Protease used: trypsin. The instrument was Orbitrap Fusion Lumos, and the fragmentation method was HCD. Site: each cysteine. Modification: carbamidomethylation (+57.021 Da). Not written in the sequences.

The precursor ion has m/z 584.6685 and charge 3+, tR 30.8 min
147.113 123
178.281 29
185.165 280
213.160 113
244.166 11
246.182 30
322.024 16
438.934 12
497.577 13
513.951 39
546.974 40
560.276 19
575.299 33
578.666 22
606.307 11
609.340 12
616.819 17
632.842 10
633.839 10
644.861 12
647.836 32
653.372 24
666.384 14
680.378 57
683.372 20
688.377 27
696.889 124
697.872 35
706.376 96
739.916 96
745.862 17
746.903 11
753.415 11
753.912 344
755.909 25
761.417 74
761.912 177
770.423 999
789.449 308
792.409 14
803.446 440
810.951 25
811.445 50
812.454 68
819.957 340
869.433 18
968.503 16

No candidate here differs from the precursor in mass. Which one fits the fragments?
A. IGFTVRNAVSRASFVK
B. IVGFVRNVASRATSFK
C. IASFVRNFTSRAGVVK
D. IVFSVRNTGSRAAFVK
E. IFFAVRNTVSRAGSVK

D, which is IVFSVRNTGSRAAFVK. Matched b and y ions stand at 6 for A, 5 for B, 5 for C, 12 for D and 5 for E.

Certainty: high, 99%
Marked peaks: y1 at 147.113, y2 at 246.182, y12++ at 653.372, y13++ at 696.889, y14++ at 770.423, y14+++ at 513.951, y15++ at 819.957, y15+++ at 546.974, b2 at 213.160, b11++ at 609.340, b12++ at 644.861, b13++ at 680.378, b14++ at 753.912, b15++ at 803.446, y13-NH3++ at 688.377, y14-NH3++ at 761.912, y15-H2O++ at 810.951, y15-NH3++ at 811.445, a2 at 185.165, precursor-H2O+++ at 578.666